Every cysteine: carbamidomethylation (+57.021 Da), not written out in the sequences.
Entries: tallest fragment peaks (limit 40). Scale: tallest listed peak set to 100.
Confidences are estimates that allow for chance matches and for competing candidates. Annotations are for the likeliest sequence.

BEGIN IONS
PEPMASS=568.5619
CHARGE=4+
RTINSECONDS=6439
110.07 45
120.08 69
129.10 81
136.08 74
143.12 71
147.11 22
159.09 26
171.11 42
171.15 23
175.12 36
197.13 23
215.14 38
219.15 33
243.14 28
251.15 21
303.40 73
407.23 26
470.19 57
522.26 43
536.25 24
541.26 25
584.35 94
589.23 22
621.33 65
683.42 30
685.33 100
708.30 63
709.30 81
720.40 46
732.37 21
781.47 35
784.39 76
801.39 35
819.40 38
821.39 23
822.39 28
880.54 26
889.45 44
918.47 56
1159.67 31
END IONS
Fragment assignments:
175.12 → y1 +R
584.35 → y5
683.42 → y6 +V
1159.67 → y10
243.14 → b2 +LE
589.23 → b5 +GCE
215.14 → a2
110.07 → Imm-H
Sequences that fit:
- LEGCELPTVLPEHLVPPSKR (90%)
Calculated mass: 2270.2093 Da
Error: +4.0 ppm
Intensity explained: 18%
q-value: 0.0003
Order taken from the database: L1-E2, G3-E5, L6-L10, P11-L14, P16-K19
Apparently also in the isolation window: GLGNKDFSVVYDLM[Oxidation]K, charge 3, m/z 567.96; its peaks: y1 147.11, b2 171.11, y3 407.23, y4 522.26, y5 685.33, b7 732.37, y6 784.39, b8 819.40, b9 918.47

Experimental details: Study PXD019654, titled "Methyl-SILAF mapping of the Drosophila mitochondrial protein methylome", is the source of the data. The sample was sourced from Drosophila melanogaster. Digestion enzyme: trypsin. Method used for fragmentation: HCD.